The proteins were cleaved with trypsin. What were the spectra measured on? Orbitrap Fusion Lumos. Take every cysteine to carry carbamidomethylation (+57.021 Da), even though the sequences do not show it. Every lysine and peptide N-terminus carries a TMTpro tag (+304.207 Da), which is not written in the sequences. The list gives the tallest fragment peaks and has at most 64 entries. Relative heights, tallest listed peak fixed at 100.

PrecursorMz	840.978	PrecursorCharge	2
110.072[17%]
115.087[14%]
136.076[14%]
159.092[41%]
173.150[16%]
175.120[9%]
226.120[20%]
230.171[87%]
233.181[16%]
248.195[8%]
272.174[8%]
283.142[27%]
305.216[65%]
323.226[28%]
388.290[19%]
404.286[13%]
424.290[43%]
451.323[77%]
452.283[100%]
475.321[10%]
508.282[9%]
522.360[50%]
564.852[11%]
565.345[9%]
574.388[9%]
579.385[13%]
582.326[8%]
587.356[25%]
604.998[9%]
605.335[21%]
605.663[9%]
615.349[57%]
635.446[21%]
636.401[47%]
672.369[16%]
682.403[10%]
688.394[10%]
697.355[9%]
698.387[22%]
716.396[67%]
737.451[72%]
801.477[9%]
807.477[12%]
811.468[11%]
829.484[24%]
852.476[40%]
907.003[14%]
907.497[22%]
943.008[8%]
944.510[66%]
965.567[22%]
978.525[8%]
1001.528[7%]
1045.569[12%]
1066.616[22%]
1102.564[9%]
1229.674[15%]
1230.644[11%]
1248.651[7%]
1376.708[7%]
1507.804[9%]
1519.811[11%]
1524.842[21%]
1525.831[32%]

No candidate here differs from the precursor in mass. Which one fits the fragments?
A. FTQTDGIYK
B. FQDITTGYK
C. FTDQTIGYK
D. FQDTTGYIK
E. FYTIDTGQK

FYTIDTGQK, option E.

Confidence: secure, 99%
Annotation: y1 at 451.323, y2 at 579.385, y3 at 636.401, y4 at 737.451, y5 at 852.476, y6 at 965.567, y7 at 1066.616, y8 at 1229.674, b1 at 452.283, b2 at 615.349, b3 at 716.396, b4 at 829.484, b5 at 944.510, b6 at 1045.569, b7 at 1102.564, b8 at 1230.644, b3-H2O at 698.387, b4-H2O at 811.468, a1 at 424.290, a2 at 587.356, a3 at 688.394, Y immonium at 136.076, cleaved tag at 305.216